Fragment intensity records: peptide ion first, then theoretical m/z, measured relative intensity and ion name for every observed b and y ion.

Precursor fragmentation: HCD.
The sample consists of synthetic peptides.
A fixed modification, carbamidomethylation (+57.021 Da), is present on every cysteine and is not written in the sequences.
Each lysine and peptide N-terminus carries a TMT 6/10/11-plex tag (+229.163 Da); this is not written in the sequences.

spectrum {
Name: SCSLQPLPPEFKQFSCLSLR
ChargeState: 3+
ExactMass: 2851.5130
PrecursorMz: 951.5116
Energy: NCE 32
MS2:
175.119 (12.5) "y1"
317.202 (6.2) "b1"
477.233 (6.2) "b2"
564.265 (15.6) "b3"
677.349 (28.1) "b4"
684.387 (3.1) "y9++"
757.921 (15.6) "y10++"
805.408 (84.4) "b5"
870.969 (6.2) "y12++"
882.450 (6.2) "y7"
902.460 (6.2) "b6"
919.495 (100.0) "y13++"
922.013 (3.1) "b12++"
976.037 (3.1) "y14++"
1010.509 (6.2) "y8"
1015.544 (37.5) "b7"
1024.564 (21.9) "y15++"
1837.983 (3.1) "y13"
}

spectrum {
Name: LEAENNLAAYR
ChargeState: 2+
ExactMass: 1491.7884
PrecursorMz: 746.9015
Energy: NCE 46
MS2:
175.119 (100.0) "y1"
338.182 (17.0) "y2"
343.254 (56.0) "b1"
409.219 (14.0) "y3"
472.297 (93.0) "b2"
543.334 (58.0) "b3"
593.341 (10.0) "y5"
672.377 (71.0) "b4"
707.383 (5.0) "y6"
786.419 (71.0) "b5"
821.426 (15.0) "y7"
900.462 (69.0) "b6"
1013.547 (6.0) "b7"
1021.506 (10.0) "y9"
1150.549 (7.0) "y10"
}

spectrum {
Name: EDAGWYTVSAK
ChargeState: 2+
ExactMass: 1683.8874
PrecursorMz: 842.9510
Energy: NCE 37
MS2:
359.213 (28.0) "b1"
376.276 (59.0) "y1"
447.313 (32.0) "y2"
474.240 (100.0) "b2"
534.345 (57.0) "y3"
545.277 (28.0) "b3"
602.298 (60.0) "b4"
633.413 (21.0) "y4"
734.461 (33.0) "y5"
788.378 (50.0) "b5"
897.524 (26.0) "y6"
951.441 (31.0) "b6"
1052.489 (26.0) "b7"
1083.604 (6.0) "y7"
1140.625 (11.0) "y8"
1151.557 (11.0) "b8"
1211.662 (16.0) "y9"
1238.589 (9.0) "b9"
1309.626 (3.0) "b10"
1326.689 (9.0) "y10"
}